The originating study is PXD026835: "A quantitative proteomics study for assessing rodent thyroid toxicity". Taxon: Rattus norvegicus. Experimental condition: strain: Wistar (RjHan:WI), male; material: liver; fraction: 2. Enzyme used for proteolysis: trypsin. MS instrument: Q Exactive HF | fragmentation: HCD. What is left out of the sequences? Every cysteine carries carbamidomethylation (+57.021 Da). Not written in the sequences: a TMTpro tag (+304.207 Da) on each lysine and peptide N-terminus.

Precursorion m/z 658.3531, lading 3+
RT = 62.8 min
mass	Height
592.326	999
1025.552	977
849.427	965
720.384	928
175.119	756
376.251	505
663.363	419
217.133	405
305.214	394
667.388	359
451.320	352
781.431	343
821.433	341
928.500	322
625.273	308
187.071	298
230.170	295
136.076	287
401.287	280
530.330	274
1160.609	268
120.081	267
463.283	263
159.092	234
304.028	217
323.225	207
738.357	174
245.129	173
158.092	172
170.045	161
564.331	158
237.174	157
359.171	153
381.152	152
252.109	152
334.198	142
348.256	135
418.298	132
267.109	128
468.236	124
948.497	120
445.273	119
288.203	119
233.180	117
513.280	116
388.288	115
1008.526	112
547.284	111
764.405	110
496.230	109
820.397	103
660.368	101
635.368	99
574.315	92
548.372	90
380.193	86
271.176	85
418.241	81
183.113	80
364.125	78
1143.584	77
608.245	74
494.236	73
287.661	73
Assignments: 175.119: y1 +R; 288.203: y2 +L; 401.287: y3 +I; 530.330: y4 +E; 667.388: y5 +H; 334.198: y5 2+; 781.431: y6 +N; 928.500: y7 +F; 1025.552: y8 +P; 513.280: y8 2+; 376.251: b1 +A; 463.283: b2 +S; 592.326: b3 +E; 663.363: b4 +A; 720.384: b5 +G; 849.427: b6 +E; 948.497: b7 +V; 158.092: y1-NH3; 271.176: y2-NH3; 764.405: y6-NH3; 1008.526: y8-NH3; 445.273: b2-H2O; 574.315: b3-H2O; 348.256: a1; 564.331: a3; 635.368: a4; 821.433: a6; 187.071: internal-GE; 217.133: internal-PF-CO; 245.129: internal-PF; 252.109: internal-NH; 267.109: internal-HE; 359.171: internal-PFN; 380.193: internal-HEI; 381.152: internal-NHE; 494.236: internal-NHEI; 496.230: internal-PFNH; 625.273: internal-PFNHE; 738.357: internal-PFNHEI; 120.081: imm(F); 305.214: whole tag
Candidate peptides: {"ASEAGEVPFNHEILR": "almost certain"}
Chemical formula: C81[13C]7H138N22[15N]2O27
Calculated monoisotopic mass: 1972.0339 Da
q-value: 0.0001
Residues whose order the peaks leave open: none